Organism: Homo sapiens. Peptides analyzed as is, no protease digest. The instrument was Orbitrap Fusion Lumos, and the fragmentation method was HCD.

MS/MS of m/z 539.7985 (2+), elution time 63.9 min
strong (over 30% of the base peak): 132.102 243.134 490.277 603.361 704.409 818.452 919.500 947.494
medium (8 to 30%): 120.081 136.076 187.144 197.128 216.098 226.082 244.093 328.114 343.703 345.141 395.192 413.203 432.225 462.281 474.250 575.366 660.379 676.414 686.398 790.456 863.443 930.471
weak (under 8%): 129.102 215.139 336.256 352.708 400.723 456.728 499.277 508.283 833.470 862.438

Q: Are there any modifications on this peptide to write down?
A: The answer is no.

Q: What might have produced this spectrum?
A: RYGLLTNEI
Match confidence: almost certain

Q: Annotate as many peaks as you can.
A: 132.102 is y1, 136.076 is imm(Y), 187.144 is internal LT-CO, 197.128 is internal LT-H2O, 215.139 is internal LT, 216.098 is internal TN, 226.082 is internal NE-H2O, 243.134 is y2-H2O, 244.093 is internal NE, 343.703 is b6-H2O++, 345.141 is internal TNE, 352.708 is b6++, 400.723 is b7-H2O++, 462.281 is a4, 474.250 is b8++, 490.277 is b4, 575.366 is a5, 603.361 is b5, 676.414 is a6, 686.398 is b6-H2O, 704.409 is b6, 790.456 is a7, 818.452 is b7, 919.500 is a8, 930.471 is b8-NH3, 947.494 is b8

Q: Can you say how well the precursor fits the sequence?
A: Referenced to the computed m/z of 539.7982, the error is +0.5 ppm.